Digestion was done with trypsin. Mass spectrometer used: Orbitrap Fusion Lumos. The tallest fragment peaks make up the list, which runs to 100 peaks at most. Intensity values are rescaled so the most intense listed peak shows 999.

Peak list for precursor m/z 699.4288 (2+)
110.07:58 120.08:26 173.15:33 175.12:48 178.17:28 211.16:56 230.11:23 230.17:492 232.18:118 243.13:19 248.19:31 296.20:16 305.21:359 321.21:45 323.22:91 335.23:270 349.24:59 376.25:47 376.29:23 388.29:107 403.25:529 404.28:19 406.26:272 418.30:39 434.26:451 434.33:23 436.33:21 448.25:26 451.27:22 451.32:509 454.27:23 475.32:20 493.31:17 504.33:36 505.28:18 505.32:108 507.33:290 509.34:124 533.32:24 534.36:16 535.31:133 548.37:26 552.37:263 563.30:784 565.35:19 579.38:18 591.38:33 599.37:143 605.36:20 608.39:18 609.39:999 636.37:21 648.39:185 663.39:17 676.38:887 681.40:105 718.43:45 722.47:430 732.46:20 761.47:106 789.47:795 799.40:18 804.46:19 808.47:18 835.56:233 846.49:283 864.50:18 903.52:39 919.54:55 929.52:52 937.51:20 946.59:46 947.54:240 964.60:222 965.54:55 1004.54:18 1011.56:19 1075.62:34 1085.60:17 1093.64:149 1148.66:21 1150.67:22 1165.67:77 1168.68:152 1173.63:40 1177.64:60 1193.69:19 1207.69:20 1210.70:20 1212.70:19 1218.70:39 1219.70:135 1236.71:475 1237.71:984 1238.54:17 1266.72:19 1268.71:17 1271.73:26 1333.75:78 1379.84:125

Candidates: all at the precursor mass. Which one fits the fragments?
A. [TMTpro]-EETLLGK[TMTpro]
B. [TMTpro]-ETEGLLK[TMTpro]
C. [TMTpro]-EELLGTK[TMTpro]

[TMTpro]-EELLGTK[TMTpro], option C. Totals of matched b and y ions: 6 for A, 5 for B and 12 for C.

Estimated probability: 0.90
Not ruled out: [TMTpro]-EEILGTK[TMTpro] - 0.05
Marked peaks, taking the likeliest candidate: internal EL 243.13, whole tag 305.21, a1 406.26, b1 434.26, y1 451.32, y2-18 534.36, a2 535.31, y2 552.37, b2 563.30, y3-18 591.38, y3 609.39, a3 648.39, b3 676.38, y4 722.47, a4 761.47, b4 789.47, y5 835.56, b5 846.49, a6 919.54, b6-18 929.52, y6-18 946.59, b6 947.54, y6 964.60